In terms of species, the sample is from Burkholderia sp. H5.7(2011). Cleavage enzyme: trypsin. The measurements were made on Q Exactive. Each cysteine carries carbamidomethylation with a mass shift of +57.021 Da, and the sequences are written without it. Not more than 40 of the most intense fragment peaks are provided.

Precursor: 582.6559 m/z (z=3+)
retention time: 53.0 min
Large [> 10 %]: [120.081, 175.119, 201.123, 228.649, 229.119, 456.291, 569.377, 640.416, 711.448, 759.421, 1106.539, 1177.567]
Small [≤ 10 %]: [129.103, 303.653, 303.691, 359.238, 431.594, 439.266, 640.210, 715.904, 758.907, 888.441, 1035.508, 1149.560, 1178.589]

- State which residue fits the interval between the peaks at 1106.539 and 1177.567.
  The spacing of 71.028 matches alanine (A), whose residue mass is 71.037.

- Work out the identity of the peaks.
  175.119	y1 +R
359.238	y3 +AL
456.291	y4 +P
228.649	y4++
569.377	y5 +L
640.416	y6 +A
711.448	y7 +A
715.904	y13++
759.421	y14++ +S
229.119	b2 +DL
888.441	b8
1035.508	b9 +F
1106.539	b10 +A
1177.567	b11 +A
439.266	y4-NH3
201.123	a2
120.081	F immonium

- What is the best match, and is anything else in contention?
  DLSSLRDTFAALPALR
Estimated confidence: secure, 99%

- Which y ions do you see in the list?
  y1, y3, y4, y5, y6, y7, y13 and y14.